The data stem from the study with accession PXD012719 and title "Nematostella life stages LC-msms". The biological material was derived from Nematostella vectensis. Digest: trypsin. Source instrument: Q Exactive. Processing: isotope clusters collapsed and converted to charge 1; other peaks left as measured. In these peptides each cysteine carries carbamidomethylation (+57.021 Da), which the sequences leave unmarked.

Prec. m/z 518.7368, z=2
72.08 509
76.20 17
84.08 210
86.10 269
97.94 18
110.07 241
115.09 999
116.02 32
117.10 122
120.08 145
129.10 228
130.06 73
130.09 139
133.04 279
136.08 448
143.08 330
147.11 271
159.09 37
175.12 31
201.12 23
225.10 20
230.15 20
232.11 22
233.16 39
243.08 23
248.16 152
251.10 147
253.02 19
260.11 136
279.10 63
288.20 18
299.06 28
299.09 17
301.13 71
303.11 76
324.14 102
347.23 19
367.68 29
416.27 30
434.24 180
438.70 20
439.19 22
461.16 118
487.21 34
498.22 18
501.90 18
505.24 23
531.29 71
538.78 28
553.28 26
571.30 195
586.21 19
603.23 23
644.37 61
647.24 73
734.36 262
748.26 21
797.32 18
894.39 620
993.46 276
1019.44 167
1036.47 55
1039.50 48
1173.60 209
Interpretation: (carb)-VCYHWTK
Reliability: very likely, 85%
PTMs: carbamylation on the N-terminus; Monoisotopic mass: 1035.4596 Da; Explained intensity: 71%; Cleavages seen: 6 of 6; Measured neutral mass: 1035.459 Da; Residues the ladder does not order: none
Peaks accounted for: immonium V (72.08); immonium K-NH3 (84.08); immonium H (110.07); a1 (115.09); y1-H2O (129.10); y1-NH3 (130.09); immonium C(cam) (133.04); immonium Y (136.08); b1 (143.08); y1 (147.11); immonium W (159.09); y2-H2O (230.15); y2 (248.16); YH internal (301.13); b2 (303.11); HW internal (324.14); y5^2 (367.68); y3 (434.24); y6-NH3^2 (439.19); CYH internal (461.16); YHW internal (487.21); y4-H2O (553.28); y4 (571.30); b4 (603.23); CYHW internal (647.24); y5 (734.36); y6 (894.39); p (1036.47)